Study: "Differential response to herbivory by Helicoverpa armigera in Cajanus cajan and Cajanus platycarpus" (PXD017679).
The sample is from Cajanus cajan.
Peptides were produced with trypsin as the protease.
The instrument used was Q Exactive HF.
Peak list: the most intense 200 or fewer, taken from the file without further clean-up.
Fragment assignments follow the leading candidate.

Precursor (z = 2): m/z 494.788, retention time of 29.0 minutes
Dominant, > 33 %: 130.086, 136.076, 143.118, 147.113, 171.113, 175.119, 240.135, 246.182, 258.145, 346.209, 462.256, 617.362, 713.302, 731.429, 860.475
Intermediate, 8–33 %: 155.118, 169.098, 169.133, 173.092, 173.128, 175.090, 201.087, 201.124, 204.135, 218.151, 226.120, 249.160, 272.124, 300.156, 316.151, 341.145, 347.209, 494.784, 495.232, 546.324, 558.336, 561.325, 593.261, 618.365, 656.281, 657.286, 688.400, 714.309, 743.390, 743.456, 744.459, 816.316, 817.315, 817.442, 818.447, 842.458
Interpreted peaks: 147.113 y1 +K; 246.182 y2 +V; 462.256 y4 +SE; 561.325 y5 +V; 731.429 y7 +GI; 860.475 y8 +E; 258.145 b2 +KE; 743.390 b7; 842.458 b8 +V; 130.086 y1-NH3; 240.135 b2-H2O; 494.784 parent^2; 300.156 int EGI; 316.151 int VSE
Match: KEGIVSEVK (0.99)
Backbone bonds with an ion: 6 of 8 | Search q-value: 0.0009 | Source protein: Thiol protease aleurain-like (KK1_004115, A0A151SSL6) | Position in protein: 142-150 | Protein's organism: Cajanus cajan | Precursor neutral mass: 987.561 Da